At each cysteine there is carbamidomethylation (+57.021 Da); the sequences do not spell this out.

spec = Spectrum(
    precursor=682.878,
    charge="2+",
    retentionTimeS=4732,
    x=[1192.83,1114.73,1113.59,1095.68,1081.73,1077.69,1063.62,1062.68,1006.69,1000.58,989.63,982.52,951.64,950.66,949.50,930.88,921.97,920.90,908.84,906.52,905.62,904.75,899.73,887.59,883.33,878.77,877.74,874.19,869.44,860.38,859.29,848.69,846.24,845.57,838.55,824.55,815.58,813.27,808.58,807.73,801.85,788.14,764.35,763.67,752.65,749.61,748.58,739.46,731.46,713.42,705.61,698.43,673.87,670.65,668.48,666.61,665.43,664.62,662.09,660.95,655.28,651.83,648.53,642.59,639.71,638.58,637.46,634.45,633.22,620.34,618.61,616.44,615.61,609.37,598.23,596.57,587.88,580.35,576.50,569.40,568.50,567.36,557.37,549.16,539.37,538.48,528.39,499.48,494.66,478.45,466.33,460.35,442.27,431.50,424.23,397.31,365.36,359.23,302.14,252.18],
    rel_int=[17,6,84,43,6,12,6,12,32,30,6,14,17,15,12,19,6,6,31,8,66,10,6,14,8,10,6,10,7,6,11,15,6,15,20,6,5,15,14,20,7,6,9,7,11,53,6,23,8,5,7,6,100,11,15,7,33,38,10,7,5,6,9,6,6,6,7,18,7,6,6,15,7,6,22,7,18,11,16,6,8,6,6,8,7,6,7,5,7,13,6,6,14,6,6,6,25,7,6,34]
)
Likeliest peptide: TADATGVDGVIIPK[Label:13C(6)15N(2)], confident, 99%
PTMs: a heavy SILAC label on K14; Elemental formula: C53[13C]6H101N13[15N]2O21; Calculated monoisotopic mass: 1363.7438 Da; Intensity explained: 47%; Cleavages seen: 10 of 13; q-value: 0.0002; Species: Staphylococcus aureus; Stretches of unproven order: T1-A2, G9-V10, P13-K14
Assigned peaks: 252.18 -> y2+ +PK[Label:13C(6)15N(2)]; 365.36 -> y3+ +I; 478.45 -> y4+ +I; 634.45 -> y6+ +GV; 749.61 -> y7+ +D; 848.69 -> y8+ +V; 905.62 -> y9+ +G; 1006.69 -> y10+ +T; 1077.69 -> y11+ +A; 1192.83 -> y12+ +D; 359.23 -> b4+; 887.59 -> b10+; 1000.58 -> b11+ +I; 1113.59 -> b12+ +I; 989.63 -> y10-NH3+; 442.27 -> b5-H2O+; 598.23 -> b7-H2O+; 713.42 -> b8-H2O+; 869.44 -> b10-H2O+; 982.52 -> b11-H2O+; 1095.68 -> b12-H2O+; 616.44 -> b7+ or y6-H2O+; 673.87 -> parent-H2O++; 906.52 -> y9+ 13C; 1114.73 -> b12+ 13C

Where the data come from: The sample under study is from Staphylococcus aureus subsp. aureus str. Newman. The peptides come from proteins digested with trypsin. Tandem mass spectra were obtained by CID. Fragment tolerance: 0.5 m/z.